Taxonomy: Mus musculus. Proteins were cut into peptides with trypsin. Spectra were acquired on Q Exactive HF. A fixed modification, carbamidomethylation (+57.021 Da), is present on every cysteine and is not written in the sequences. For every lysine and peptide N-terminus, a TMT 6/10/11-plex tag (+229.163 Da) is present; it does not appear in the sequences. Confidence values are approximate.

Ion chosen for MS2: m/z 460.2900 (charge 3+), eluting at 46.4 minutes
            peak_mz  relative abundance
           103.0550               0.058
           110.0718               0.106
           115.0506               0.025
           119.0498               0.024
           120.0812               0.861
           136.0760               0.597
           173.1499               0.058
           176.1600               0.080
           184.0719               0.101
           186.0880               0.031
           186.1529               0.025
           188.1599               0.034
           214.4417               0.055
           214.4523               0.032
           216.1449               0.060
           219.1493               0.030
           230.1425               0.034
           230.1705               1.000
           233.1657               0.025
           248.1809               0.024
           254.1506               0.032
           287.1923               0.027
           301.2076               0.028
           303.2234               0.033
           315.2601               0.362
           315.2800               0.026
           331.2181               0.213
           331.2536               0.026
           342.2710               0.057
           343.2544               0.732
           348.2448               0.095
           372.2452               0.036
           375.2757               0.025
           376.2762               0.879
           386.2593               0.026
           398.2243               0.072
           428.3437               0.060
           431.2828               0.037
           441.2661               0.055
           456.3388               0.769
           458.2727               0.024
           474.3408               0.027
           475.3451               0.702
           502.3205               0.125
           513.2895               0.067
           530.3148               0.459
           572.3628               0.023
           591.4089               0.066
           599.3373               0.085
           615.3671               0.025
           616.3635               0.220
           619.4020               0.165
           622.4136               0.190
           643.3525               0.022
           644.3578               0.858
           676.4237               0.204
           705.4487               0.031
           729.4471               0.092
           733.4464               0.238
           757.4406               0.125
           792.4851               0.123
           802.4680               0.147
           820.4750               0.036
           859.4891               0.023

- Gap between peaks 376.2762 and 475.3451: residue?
  Observed difference: 99.0689. Matching residue: valine (V). Residue mass: 99.0684.

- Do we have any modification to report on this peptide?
  None.

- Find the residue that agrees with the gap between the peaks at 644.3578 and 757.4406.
  It works out to 113.0828, which fits leucine or isoleucine (L/I) (residue mass 113.0841).

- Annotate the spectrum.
  immonium F: 120.0812
int(AN): 186.0880
tag ion: 230.1705
a1: 303.2234
b1: 331.2181
y1: 376.2762
a2: 431.2828
b2-H2O: 441.2661
y2: 475.3451
a3: 502.3205
b3-NH3: 513.2895
b3: 530.3148
a4: 616.3635
y3: 622.4136
b4: 644.3578
a5: 729.4471
b5: 757.4406

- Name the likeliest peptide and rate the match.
  TQANLFVK
ID confidence: almost certain, 99%
Next best: none

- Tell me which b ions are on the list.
  b1, b3, b4 and b5.

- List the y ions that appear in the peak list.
  y1, y2 and y3.